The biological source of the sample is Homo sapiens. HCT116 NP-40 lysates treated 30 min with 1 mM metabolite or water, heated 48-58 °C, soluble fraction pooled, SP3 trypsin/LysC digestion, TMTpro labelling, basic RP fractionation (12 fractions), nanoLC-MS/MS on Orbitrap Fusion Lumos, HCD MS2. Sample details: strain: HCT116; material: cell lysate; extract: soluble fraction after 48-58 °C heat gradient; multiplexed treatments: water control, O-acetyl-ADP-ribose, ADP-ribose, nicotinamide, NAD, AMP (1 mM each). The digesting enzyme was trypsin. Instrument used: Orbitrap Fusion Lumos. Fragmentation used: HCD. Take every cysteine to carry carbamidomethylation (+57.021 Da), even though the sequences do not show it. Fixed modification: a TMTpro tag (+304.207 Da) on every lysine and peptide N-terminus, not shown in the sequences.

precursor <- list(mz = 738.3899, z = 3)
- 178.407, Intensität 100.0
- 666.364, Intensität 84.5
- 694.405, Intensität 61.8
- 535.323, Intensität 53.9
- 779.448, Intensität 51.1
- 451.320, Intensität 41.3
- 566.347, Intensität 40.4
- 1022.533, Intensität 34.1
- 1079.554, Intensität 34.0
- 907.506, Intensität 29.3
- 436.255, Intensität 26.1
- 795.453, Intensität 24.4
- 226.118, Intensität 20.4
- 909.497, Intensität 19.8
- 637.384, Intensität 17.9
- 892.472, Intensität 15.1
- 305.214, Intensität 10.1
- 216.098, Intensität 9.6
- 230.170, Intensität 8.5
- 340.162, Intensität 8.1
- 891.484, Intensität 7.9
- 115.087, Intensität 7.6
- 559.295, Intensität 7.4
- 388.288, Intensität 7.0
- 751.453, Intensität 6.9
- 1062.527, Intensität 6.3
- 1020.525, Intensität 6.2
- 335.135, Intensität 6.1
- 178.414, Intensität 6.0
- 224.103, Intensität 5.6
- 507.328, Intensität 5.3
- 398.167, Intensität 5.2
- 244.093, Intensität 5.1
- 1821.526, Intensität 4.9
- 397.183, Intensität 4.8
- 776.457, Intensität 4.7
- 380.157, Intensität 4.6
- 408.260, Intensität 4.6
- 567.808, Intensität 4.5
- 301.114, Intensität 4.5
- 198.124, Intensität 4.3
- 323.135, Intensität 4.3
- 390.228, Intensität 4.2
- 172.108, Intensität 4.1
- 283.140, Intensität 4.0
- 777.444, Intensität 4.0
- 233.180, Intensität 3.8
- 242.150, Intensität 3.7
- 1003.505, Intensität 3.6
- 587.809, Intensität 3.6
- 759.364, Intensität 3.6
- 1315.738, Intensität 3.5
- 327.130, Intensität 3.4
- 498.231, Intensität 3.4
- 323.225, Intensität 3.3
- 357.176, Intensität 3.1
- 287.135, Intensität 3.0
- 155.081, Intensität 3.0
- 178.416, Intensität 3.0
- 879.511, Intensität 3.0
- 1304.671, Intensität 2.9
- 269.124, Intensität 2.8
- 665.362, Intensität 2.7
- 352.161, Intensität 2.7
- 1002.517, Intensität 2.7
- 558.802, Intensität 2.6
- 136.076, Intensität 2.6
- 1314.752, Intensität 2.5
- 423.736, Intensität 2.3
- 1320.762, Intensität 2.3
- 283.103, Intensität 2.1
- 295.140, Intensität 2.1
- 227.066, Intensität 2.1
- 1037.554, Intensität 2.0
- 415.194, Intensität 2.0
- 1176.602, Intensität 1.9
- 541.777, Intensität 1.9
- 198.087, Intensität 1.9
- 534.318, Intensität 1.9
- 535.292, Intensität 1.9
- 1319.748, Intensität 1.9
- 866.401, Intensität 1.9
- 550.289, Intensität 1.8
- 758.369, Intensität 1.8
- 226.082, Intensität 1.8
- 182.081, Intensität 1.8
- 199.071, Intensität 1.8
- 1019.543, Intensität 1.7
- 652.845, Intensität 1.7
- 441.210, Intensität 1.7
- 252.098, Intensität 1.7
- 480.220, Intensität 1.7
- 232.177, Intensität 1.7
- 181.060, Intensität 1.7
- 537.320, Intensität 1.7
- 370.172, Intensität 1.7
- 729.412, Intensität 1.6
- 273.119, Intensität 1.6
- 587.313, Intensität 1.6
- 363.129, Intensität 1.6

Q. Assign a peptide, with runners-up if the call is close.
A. MVMIQDGPQNTGADK
Reliability: 99%

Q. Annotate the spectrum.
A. {"b3": 666.364, "y4": 694.405, "b2": 535.323, "b4": 779.448, "y1": 451.320, "y2": 566.347, "b6": 1022.533, "b7": 1079.554, "b5": 907.506, "b1": 436.255, "y5": 795.453, "int. PQ": 226.118, "y6": 909.497, "y3": 637.384, "y6-NH3": 892.472, "intact tag": 305.214, "int. NT": 216.098, "int. PQN": 340.162, "y6-H2O": 891.484, "y8-NH3 2+": 559.295, "a4": 751.453, "b7-NH3": 1062.527, "y7-NH3": 1020.525, "a2": 507.328, "int. QDGP": 398.167, "int. QD": 244.093, "int. GPQN": 397.183, "a1": 408.260, "y8 2+": 567.808, "int. QDG": 301.114, "int. PQ-CO": 198.124, "int. GPQ": 283.140, "y5-H2O": 777.444, "int. IQ": 242.150, "y9-NH3 2+": 587.809, "int. PQNTG": 498.231, "int. IQD": 357.176, "int. GP": 155.081, "a5": 879.511, "b9": 1304.671, "y8-H2O 2+": 558.802, "y7": 1037.554, "b8": 1176.602, "int. NT-H2O": 198.087, "y7-H2O": 1019.543, "int. PQNT": 441.210, "int. NTG": 273.119, "y9-H2O 2+": 587.313}

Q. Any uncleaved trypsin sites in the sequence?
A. Count: 0.